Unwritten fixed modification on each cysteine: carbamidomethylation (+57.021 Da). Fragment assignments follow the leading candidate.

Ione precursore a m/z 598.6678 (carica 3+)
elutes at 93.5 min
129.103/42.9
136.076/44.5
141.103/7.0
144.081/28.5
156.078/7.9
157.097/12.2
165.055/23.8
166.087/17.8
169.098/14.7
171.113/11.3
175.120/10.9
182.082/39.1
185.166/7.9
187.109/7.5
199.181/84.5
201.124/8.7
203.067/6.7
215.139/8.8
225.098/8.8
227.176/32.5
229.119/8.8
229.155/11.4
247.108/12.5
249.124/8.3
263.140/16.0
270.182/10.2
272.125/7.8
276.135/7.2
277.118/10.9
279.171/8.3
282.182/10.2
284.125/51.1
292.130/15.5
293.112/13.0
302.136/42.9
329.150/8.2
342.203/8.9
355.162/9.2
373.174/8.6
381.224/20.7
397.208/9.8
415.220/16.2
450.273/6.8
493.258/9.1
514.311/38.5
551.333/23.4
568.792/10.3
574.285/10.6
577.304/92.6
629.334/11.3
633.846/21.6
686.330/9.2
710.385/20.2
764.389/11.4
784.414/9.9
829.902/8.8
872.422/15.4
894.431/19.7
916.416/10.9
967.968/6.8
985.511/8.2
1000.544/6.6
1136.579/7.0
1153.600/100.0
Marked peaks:
m/z 175.120: y1
m/z 199.181: a2
m/z 227.176: b2
m/z 282.182: internal-IPA
m/z 284.125: internal-DSV-H2O
m/z 302.136: internal-DSV
m/z 342.203: b3
m/z 415.220: internal-LDSV
m/z 493.258: y8 2+
m/z 514.311: y4
m/z 568.792: y10-NH3 2+
m/z 577.304: y10 2+
m/z 629.334: y5
m/z 633.846: y11 2+
m/z 784.414: y14 2+
m/z 872.422: y7
m/z 985.511: y8
m/z 1136.579: y10-NH3
m/z 1153.600: y10
Best candidate: ILDSVIPALNEDPNKR (confidence 99%)
Modifications: none | Elemental formula: C78H132N22O26 | Mass error: +7.4 ppm | Share of listed intensity explained: 48% | Bonds covered: 9 of 15 | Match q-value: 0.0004 | Protein match: Alpha-mannosidase (NEMVEDRAFT_v1g244860, A7SFA1) | Protein positions: 77-92 | Organism: Nematostella vectensis | Cleavage: one end was not made by the enzyme | Stretches of unproven order: S4-V5, P7-A8, N10-E11, P13-K15

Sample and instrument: The specimen is from Nematostella vectensis. Recorded for this sample: material: whole polyps (3 females pooled); strain: North Carolina population; treatment: control (20 °C, normal conditions). Digested with trypsin. For these measurements the instrument was Q Exactive and fragmentation was done by HCD.